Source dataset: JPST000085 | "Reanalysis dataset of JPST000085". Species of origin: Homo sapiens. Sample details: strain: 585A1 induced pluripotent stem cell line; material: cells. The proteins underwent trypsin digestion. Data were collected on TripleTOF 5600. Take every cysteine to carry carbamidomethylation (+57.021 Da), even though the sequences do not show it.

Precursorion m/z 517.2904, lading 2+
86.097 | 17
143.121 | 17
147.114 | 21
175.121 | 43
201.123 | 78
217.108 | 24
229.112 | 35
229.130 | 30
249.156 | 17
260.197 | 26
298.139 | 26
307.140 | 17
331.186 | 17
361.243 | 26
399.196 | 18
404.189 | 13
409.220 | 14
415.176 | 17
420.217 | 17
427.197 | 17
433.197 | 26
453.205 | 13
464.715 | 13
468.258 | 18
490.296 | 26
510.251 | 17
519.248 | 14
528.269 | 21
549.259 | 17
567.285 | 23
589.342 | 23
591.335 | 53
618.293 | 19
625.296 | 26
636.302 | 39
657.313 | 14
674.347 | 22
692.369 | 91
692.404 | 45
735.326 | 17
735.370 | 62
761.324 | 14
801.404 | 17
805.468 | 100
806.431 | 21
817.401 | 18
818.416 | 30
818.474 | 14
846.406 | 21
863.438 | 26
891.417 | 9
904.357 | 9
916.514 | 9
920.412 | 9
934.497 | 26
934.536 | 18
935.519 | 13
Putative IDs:
  VEITTETIK	very strong, 99%
Explained intensity: 33%; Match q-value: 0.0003; Protein match: GPI-anchor transamidase (PIGK, Q92643); Organism: Homo sapiens; Neutral mass: 1032.566 Da; Residues the ladder does not order: none
Fragment ions:
m/z 805.468: y7
m/z 692.369: y6
m/z 201.123: a2
m/z 591.335: y5
m/z 934.497: y8
m/z 361.243: y3
m/z 260.197: y2
m/z 490.296: y4
m/z 147.114: y1
m/z 86.097: immonium L/I
m/z 916.514: y8-H2O